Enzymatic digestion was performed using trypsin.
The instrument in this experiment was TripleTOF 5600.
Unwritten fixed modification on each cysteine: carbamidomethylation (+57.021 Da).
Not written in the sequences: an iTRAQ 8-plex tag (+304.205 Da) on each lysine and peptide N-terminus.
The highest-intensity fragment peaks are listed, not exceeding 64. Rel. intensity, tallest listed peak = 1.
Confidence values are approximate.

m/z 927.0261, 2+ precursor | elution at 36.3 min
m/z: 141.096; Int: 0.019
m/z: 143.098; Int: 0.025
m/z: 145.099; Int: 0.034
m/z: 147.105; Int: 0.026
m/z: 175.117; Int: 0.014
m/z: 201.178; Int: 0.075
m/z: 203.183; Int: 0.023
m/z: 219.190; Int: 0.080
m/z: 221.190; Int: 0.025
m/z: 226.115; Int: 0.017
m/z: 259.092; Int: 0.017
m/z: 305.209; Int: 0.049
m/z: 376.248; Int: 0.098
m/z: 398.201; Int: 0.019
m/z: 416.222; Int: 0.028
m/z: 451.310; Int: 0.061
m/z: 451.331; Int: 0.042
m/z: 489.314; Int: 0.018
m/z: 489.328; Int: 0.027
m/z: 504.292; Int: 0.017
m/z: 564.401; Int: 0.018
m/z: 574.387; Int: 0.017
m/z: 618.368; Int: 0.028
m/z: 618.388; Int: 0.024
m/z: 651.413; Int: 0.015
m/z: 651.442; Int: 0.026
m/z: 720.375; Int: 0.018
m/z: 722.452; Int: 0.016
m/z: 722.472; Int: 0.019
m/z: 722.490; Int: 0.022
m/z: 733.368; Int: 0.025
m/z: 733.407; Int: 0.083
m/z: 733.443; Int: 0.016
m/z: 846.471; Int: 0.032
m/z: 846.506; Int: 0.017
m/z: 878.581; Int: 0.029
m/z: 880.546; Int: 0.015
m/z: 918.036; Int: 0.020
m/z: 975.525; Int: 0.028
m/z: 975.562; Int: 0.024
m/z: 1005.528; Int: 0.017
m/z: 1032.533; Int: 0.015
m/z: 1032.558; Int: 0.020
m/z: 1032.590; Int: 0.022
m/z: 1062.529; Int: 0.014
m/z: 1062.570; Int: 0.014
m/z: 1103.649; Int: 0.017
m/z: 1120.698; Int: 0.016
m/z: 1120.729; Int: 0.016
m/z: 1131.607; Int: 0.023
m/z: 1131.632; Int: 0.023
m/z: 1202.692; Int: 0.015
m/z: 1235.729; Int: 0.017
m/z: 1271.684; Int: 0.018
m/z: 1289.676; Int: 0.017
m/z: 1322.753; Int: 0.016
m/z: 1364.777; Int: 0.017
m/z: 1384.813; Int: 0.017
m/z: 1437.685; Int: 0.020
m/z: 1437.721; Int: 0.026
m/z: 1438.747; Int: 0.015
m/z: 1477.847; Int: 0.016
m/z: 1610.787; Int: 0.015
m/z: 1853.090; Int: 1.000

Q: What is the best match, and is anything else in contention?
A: ALEDIEGVASLK (very high, 99%)

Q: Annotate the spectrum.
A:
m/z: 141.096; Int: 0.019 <?>
m/z: 143.098; Int: 0.025 <?>
m/z: 145.099; Int: 0.034 <?>
m/z: 147.105; Int: 0.026 <?>
m/z: 175.117; Int: 0.014 <?>
m/z: 201.178; Int: 0.075 <?>
m/z: 203.183; Int: 0.023 <?>
m/z: 219.190; Int: 0.080 <?>
m/z: 221.190; Int: 0.025 <?>
m/z: 226.115; Int: 0.017 <?>
m/z: 259.092; Int: 0.017 <?>
m/z: 305.209; Int: 0.049 <?>
m/z: 376.248; Int: 0.098 <b1>
m/z: 398.201; Int: 0.019 <?>
m/z: 416.222; Int: 0.028 <?>
m/z: 451.310; Int: 0.061 <y1>
m/z: 451.331; Int: 0.042 <?>
m/z: 489.314; Int: 0.018 <?>
m/z: 489.328; Int: 0.027 <b2>
m/z: 504.292; Int: 0.017 <?>
m/z: 564.401; Int: 0.018 <y2>
m/z: 574.387; Int: 0.017 <?>
m/z: 618.368; Int: 0.028 <b3>
m/z: 618.388; Int: 0.024 <?>
m/z: 651.413; Int: 0.015 <?>
m/z: 651.442; Int: 0.026 <y3>
m/z: 720.375; Int: 0.018 <?>
m/z: 722.452; Int: 0.016 <?>
m/z: 722.472; Int: 0.019 <y4>
m/z: 722.490; Int: 0.022 <?>
m/z: 733.368; Int: 0.025 <?>
m/z: 733.407; Int: 0.083 <b4>
m/z: 733.443; Int: 0.016 <?>
m/z: 846.471; Int: 0.032 <b5>
m/z: 846.506; Int: 0.017 <?>
m/z: 878.581; Int: 0.029 <?>
m/z: 880.546; Int: 0.015 <?>
m/z: 918.036; Int: 0.020 <p-H2O++>
m/z: 975.525; Int: 0.028 <b6>
m/z: 975.562; Int: 0.024 <?>
m/z: 1005.528; Int: 0.017 <?>
m/z: 1032.533; Int: 0.015 <?>
m/z: 1032.558; Int: 0.020 <b7>
m/z: 1032.590; Int: 0.022 <?>
m/z: 1062.529; Int: 0.014 <?>
m/z: 1062.570; Int: 0.014 <?>
m/z: 1103.649; Int: 0.017 <y8-NH3>
m/z: 1120.698; Int: 0.016 <y8>
m/z: 1120.729; Int: 0.016 <?>
m/z: 1131.607; Int: 0.023 <?>
m/z: 1131.632; Int: 0.023 <b8>
m/z: 1202.692; Int: 0.015 <?>
m/z: 1235.729; Int: 0.017 <y9>
m/z: 1271.684; Int: 0.018 <b10-H2O>
m/z: 1289.676; Int: 0.017 <b10>
m/z: 1322.753; Int: 0.016 <?>
m/z: 1364.777; Int: 0.017 <y10>
m/z: 1384.813; Int: 0.017 <?>
m/z: 1437.685; Int: 0.020 <?>
m/z: 1437.721; Int: 0.026 <?>
m/z: 1438.747; Int: 0.015 <?>
m/z: 1477.847; Int: 0.016 <y11>
m/z: 1610.787; Int: 0.015 <?>
m/z: 1853.090; Int: 1.000 <p>

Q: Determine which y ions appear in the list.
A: y1, y2, y3, y4, y8, y9, y10 and y11.

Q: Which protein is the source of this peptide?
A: Uncharacterized protein (Ahy_A05g022469, A0A445D0U1), residues 120 to 131.